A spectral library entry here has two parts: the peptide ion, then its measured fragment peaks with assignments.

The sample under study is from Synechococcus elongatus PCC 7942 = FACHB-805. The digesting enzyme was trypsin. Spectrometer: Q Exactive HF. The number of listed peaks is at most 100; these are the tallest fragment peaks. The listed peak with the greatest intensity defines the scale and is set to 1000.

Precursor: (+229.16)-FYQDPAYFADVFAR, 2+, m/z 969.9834
110.072 <97>
112.087 <51> = imm(R-NH3)
115.087 <40>
116.071 <45>
120.081 <271> = imm(F)
136.076 <337> = imm(Y)
141.102 <37> = internal PA-CO
155.082 <29>
157.134 <28>
158.093 <90> = y1-NH3
159.092 <40>
169.097 <94> = internal PA
173.150 <63>
175.119 <397> = y1
175.157 <29>
176.160 <64>
183.149 <66>
185.129 <31>
186.088 <34>
186.124 <28>
186.153 <52>
188.160 <77>
191.118 <30> = internal FA-CO
197.129 <30>
199.108 <28>
211.144 <54>
212.103 <56>
213.087 <47> = internal DP
215.139 <29>
219.113 <37> = internal FA
226.119 <38>
227.103 <31>
229.130 <68> = y2-NH3
229.167 <35>
230.171 <1000> = tag ion
246.156 <46> = y2
248.181 <207>
283.145 <37> = internal YF-CO
284.124 <55> = internal DPA
308.197 <68>
311.139 <32> = internal YF
331.208 <41>
332.161 <68> = internal PAY
334.140 <60> = internal FAD
345.198 <38>
349.244 <188> = a1
376.198 <48> = y3-NH3
376.276 <208>
377.239 <304> = b1
393.225 <46> = y3
421.281 <51>
433.297 <36>
440.307 <41>
440.724 <28>
475.345 <46>
492.293 <445> = y4
511.345 <70>
512.308 <64> = a2
540.302 <121> = b2
544.346 <27>
555.840 <30>
557.330 <30>
603.337 <35>
607.320 <34> = y5
610.413 <71>
629.418 <69>
640.367 <34> = a3
657.432 <40>
661.407 <33>
665.293 <76> = internal PAYFAD
667.435 <38>
668.360 <92> = b3
689.419 <40>
711.402 <29>
716.421 <67>
750.472 <34>
768.482 <105>
770.515 <39>
783.388 <383> = b4
815.484 <36>
825.426 <32> = y7
828.477 <33>
881.567 <62>
886.519 <32>
899.567 <49>
924.490 <137>
951.479 <119> = b6
957.558 <57>
1009.626 <41>
1057.989 <39>
1058.490 <56>
1070.643 <32>
1086.544 <29> = a7
1114.542 <53> = b7
1156.579 <474> = y10
1280.781 <46>
1448.678 <35>
1563.731 <29>
1781.835 <33>
1782.838 <46>
Match probability: 0.99

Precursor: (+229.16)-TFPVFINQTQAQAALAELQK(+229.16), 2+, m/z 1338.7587
120.081 <50> = imm(F)
169.134 <80> = internal PV-CO
173.150 <93>
175.119 <33>
175.157 <49>
176.160 <110>
185.129 <22> = internal AL
186.153 <45>
188.160 <83>
197.129 <128> = internal PV
200.103 <44> = internal QA
201.087 <24> = internal AE
212.103 <28> = internal QT-H2O
229.167 <22>
230.114 <49> = internal QT
230.170 <1000> = tag ion
233.165 <32> = internal FI-CO
243.109 <71> = internal NQ
245.129 <34> = internal FP
248.181 <50>
256.166 <24> = internal AAL
261.160 <24> = internal FI
271.140 <49> = internal AQA
287.192 <127>
303.223 <188> = a1
313.207 <80>
313.244 <27>
314.171 <30> = internal LAE
326.146 <26>
330.270 <23>
331.218 <766> = b1
344.197 <182> = internal FPV
375.202 <26> = internal FIN
376.276 <535> = y1
382.173 <22>
406.265 <49>
429.209 <22> = internal QTQA
429.286 <37>
432.281 <25>
434.260 <96>
450.291 <303> = a2
457.281 <48> = internal PVFI
460.275 <133> = b2-H2O
472.216 <24> = internal NQTQ
478.286 <872> = b2
486.325 <28> = y2-H2O
487.307 <75> = y2-NH3
491.266 <28> = internal FPVF
504.334 <348> = y2
526.302 <22>
531.313 <47>
543.252 <25>
571.324 <35> = internal PVFIN
575.339 <100> = b3
617.419 <391> = y3
646.413 <259> = a4
674.408 <493> = b4
699.382 <29> = internal PVFINQ
728.451 <42> = y4-H2O
738.906 <31>
746.461 <228> = y4
793.481 <246> = a5
817.499 <292> = y5
821.476 <517> = b5
838.454 <30>
906.566 <65> = a6
930.582 <198> = y6
934.560 <227> = b6
1001.620 <206> = y7
1048.603 <121> = b7
1065.630 <39>
1072.657 <180> = y8
1176.662 <81> = b8
1183.691 <46> = y9-NH3
1200.716 <103> = y9
1271.753 <120> = y10
1277.711 <54> = b9
1330.260 <22>
1330.751 <45>
1382.792 <30> = y11-NH3
1399.812 <61> = y11
1405.769 <50> = b10
1476.805 <44> = b11
1500.859 <65> = y12
1604.867 <33> = b12
1605.868 <38> = b12 M+1
1611.899 <23> = y13-NH3
1628.920 <24> = y13
1629.919 <32> = y13 M+1
1675.905 <25> = b13
1676.903 <36> = b13 M+1
1725.937 <25> = y14-NH3
1742.963 <59> = y14
1743.964 <72> = y14 M+1
1746.940 <23> = b14
1856.047 <22> = y15
1857.050 <31> = y15 M+1
2004.119 <32>
2200.241 <38>
2520.386 <22>
Match probability: 0.99

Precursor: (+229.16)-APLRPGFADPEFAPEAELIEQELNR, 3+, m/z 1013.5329
110.072 <23>
112.087 <35> = imm(R-NH3)
115.087 <22>
120.081 <141> = imm(F)
136.076 <53>
155.082 <21> = internal PG
158.093 <40> = y1-NH3
169.097 <21> = internal AP
173.150 <26>
175.119 <158> = y1
176.160 <25>
183.150 <39> = internal PL-CO
188.160 <26>
199.108 <85> = internal PE-CO
211.144 <36> = internal PL
212.103 <24>
213.087 <37> = internal DP
215.139 <22> = internal EL-CO
227.103 <172> = internal PE
230.171 <348> = tag ion
240.098 <23> = internal EQ-H2O
243.134 <31> = internal EL
248.181 <79>
258.109 <24> = internal EQ
272.136 <28> = y2-NH3
273.213 <101> = a1
289.162 <20> = y2
298.140 <93> = internal APE
298.176 <36>
301.208 <190> = b1
326.171 <23>
330.234 <46>
334.227 <32> = b4^2
340.187 <43>
345.225 <49>
350.219 <27>
357.226 <33>
358.229 <251>
374.171 <31> = internal PEF
376.276 <53>
402.246 <58> = y3
427.183 <74> = internal PEAE
443.318 <46>
453.271 <26>
471.314 <143>
474.268 <36>
475.345 <34>
488.214 <59> = internal PGFAD
506.319 <28>
511.345 <23> = b3
528.829 <26>
531.289 <25> = y4
540.267 <41> = internal PEAEL
541.838 <127>
577.329 <25>
577.830 <1000> = b9^2
650.419 <81> = b4-NH3
659.348 <91> = y5
676.880 <60>
690.878 <157> = b11^2
750.415 <67>
764.412 <118> = b12^2
785.933 <27>
788.390 <79> = y6
796.965 <20>
799.930 <108> = b13^2
803.416 <105>
804.493 <26> = b6-NH3
810.494 <54>
854.453 <96>
889.440 <58>
901.474 <80> = y7
912.979 <32> = b15^2
923.576 <38>
925.489 <23>
961.495 <22>
996.527 <32>
997.527 <63> = y8-NH3
999.536 <51>
1000.536 <59>
1008.547 <21>
1036.660 <21>
1116.580 <37>
1124.559 <22>
1137.627 <41> = b9-NH3
1143.601 <53> = y9
1154.653 <170> = b9
1214.639 <101> = y10
1286.170 <233>
1320.681 <84>
1342.713 <56>
1343.681 <39> = y11
1380.750 <29> = b11
1440.734 <216> = y12
1449.725 <25>
1511.772 <39> = y13
1570.862 <37> = a13
1598.854 <32> = b13
1658.841 <28> = y14
1884.938 <163> = y16
Match probability: 0.99